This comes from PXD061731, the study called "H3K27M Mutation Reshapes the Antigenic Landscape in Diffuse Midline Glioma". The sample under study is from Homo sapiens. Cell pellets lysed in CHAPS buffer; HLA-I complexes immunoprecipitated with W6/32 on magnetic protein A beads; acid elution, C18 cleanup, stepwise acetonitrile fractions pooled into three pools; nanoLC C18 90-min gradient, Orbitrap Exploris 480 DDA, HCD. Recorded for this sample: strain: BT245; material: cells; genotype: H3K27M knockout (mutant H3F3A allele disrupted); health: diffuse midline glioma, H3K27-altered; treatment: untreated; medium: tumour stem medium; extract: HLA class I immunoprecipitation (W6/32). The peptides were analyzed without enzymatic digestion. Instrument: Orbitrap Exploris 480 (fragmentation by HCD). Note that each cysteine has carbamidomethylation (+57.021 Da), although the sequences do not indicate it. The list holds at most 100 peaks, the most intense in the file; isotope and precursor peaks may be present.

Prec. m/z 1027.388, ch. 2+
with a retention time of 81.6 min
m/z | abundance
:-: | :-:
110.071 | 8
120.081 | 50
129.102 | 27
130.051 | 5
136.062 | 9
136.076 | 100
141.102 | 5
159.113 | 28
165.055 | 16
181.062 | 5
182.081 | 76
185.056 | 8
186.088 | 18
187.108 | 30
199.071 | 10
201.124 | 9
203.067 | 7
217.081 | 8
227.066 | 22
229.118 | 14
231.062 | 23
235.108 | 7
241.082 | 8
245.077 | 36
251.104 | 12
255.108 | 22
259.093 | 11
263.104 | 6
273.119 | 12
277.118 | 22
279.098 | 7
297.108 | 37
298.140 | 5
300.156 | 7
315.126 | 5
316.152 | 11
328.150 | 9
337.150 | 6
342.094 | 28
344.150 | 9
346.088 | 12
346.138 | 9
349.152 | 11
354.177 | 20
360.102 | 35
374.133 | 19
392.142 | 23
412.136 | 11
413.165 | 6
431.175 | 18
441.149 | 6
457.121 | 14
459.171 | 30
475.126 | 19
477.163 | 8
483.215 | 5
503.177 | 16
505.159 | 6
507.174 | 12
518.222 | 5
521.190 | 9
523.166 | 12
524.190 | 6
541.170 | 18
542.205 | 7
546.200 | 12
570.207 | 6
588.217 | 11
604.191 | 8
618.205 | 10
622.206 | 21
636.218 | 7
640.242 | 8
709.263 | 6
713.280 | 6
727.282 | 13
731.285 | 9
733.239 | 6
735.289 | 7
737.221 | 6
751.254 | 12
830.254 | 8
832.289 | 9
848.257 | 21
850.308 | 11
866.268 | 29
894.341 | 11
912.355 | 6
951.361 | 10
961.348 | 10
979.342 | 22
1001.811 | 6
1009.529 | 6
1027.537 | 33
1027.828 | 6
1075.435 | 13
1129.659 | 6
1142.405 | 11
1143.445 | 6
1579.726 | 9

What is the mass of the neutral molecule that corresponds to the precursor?
2052.761 Da, i.e. (m/z − 1.00728) × 2.

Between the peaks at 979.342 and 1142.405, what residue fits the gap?
The match is tyrosine (Y): gap 163.063, residue mass 163.063.

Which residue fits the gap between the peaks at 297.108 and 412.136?
Taking the difference yields 115.028, in agreement with aspartate (D), residue mass 115.027.

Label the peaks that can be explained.
y1 +Y = 182.081, y2 +D = 297.108, y3 +D = 412.136, y4 +E = 541.170, y5 +V = 640.242, y6 +S = 727.282, y8 +GQ = 912.355, y9 +Y = 1075.435, b2 +ED = 245.077, b3 +F = 392.142, b4 +E = 521.190, b5 +D = 636.218, b6 +D = 751.254, b7 +D = 866.268, b8 +L = 979.342, b9 +Y = 1142.405, y2-H2O = 279.098, y4-H2O = 523.166, y6-H2O = 709.263, y8-H2O = 894.341, b2-H2O = 227.066, b3-H2O = 374.133, b4-H2O = 503.177, b5-H2O = 618.205, b6-H2O = 733.239, b7-H2O = 848.257, b8-H2O = 961.348, a2 = 217.081, a8 = 951.361, int(SV-CO) = 159.113, int(GQ) = 186.088, int(SV) = 187.108, int(DL-CO) = 201.124, int(DD-CO) = 203.067, int(DL) = 229.118, int(DD) = 231.062, int(DF-CO) = 235.108, int(GQS-H2O) = 255.108, int(DF) = 263.104, int(GQS) = 273.119, int(FE) = 277.118, int(SVE-H2O) = 298.140, int(SVE) = 316.152, int(EDD-H2O) = 342.094, int(DDD) = 346.088, int(YGQ) = 349.152, int(EDD) = 360.102, int(SVED) = 431.175, int(DDDL) = 459.171, int(DFED) = 507.174, Imm-F = 120.081, Imm-Y = 136.076

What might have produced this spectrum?
EDFEDDDLYGQSVEDDY (firm, 99%)

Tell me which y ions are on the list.
y1, y2, y3, y4, y5, y6, y8 and y9.

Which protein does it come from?
HBS1-like protein (HBS1L, Q9Y450), residues 14 to 30.